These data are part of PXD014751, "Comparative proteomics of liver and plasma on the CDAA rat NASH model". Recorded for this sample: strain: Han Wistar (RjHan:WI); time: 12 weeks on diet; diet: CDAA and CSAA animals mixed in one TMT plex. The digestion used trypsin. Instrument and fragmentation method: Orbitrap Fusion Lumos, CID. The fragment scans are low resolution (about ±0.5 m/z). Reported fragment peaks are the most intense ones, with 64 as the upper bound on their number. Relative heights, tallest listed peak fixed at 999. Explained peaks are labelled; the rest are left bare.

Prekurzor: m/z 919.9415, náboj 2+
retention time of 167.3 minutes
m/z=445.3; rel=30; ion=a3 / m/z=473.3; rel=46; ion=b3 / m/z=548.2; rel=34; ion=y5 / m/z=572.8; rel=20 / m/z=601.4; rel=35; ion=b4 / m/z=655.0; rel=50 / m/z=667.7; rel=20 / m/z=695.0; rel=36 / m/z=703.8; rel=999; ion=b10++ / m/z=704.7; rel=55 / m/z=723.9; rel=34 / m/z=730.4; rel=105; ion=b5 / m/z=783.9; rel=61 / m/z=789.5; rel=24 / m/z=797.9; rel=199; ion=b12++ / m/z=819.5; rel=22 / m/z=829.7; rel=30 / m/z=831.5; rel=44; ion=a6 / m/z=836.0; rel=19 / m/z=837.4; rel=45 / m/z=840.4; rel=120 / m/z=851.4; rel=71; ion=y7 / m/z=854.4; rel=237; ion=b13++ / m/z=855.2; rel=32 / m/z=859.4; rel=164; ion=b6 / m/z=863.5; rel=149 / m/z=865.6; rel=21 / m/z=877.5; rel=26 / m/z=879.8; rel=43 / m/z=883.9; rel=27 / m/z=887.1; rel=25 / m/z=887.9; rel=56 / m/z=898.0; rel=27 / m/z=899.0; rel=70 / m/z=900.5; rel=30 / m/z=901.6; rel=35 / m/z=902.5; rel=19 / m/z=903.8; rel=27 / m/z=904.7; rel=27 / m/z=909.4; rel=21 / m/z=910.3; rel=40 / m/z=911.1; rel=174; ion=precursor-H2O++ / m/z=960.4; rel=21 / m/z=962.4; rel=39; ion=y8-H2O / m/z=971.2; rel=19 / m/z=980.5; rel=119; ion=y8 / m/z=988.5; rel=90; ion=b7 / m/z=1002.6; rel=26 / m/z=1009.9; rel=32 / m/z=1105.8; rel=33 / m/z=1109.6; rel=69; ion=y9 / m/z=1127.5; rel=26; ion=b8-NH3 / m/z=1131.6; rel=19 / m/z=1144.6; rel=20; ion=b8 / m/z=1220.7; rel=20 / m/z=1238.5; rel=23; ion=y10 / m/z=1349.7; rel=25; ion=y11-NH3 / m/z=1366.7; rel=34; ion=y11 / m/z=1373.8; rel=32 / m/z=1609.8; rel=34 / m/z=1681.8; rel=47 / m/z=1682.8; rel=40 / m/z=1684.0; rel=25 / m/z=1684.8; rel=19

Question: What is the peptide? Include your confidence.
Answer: (+229.16)-GGEQEEERFDGMLL
Confidence in the match: 99%

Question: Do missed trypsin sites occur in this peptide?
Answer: The enzyme failed to cut after R8, giving a count of 1.

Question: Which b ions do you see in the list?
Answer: b3, b4, b5, b6, b7, b8, b10, b12 and b13.

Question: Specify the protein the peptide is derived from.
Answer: Nuclear migration protein nudC (Nudc, Q63525), residues 2 to 15.